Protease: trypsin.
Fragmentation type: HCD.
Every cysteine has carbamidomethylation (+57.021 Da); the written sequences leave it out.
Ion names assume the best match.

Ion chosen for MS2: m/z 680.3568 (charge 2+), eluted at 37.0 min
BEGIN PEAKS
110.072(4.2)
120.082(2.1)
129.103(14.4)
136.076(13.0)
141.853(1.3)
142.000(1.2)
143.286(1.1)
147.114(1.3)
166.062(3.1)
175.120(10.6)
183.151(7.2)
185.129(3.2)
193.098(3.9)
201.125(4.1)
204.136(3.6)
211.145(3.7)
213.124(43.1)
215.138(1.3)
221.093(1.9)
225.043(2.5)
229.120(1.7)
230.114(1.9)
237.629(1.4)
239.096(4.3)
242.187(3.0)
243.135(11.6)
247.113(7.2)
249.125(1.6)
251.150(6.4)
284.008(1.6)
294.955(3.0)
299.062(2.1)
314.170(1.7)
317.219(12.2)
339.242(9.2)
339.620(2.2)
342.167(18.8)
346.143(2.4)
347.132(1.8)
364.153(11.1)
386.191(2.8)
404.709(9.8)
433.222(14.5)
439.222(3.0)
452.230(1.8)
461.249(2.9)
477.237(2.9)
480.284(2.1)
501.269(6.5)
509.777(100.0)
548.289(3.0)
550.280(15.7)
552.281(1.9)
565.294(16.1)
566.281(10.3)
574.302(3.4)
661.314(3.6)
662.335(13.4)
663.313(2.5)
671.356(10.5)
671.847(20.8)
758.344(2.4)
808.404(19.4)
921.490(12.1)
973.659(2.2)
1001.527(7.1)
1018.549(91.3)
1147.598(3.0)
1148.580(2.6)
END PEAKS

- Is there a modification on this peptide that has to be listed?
  Yes, it is modified: acetylation on the N-terminus.

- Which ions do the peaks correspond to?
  [(175.120, "y1+ +R"), (452.230, "y3+ +NY"), (566.281, "y4+ +N"), (808.404, "y6+ +KN"), (404.709, "y6++"), (921.490, "y7+ +L"), (461.249, "y7++"), (1018.549, "y8+ +P"), (509.777, "y8++"), (1147.598, "y9+ +E"), (574.302, "y9++"), (213.124, "b2+ +(ac)-GL"), (342.167, "b3+ +E"), (439.222, "b4+ +P"), (1001.527, "y8-NH3+"), (501.269, "y8-NH3++"), (565.294, "y9-H2O++"), (185.129, "a2+"), (314.170, "a3+"), (671.356, "precursor-H2O++"), (671.847, "precursor-NH3++"), (183.151, "int PL-CO"), (211.145, "int PL"), (215.138, "int LE-CO"), (242.187, "int LK"), (243.135, "int LE"), (339.242, "int PLK"), (136.076, "imm. Y")]

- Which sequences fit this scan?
  (ac)-GLEPLKNNNYR
Conf.: near certain, 99%

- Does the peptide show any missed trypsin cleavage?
  Cleavage was missed after K6, for a total of 1.

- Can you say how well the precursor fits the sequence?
  We calculate m/z 680.3544, so the error is +3.5 ppm.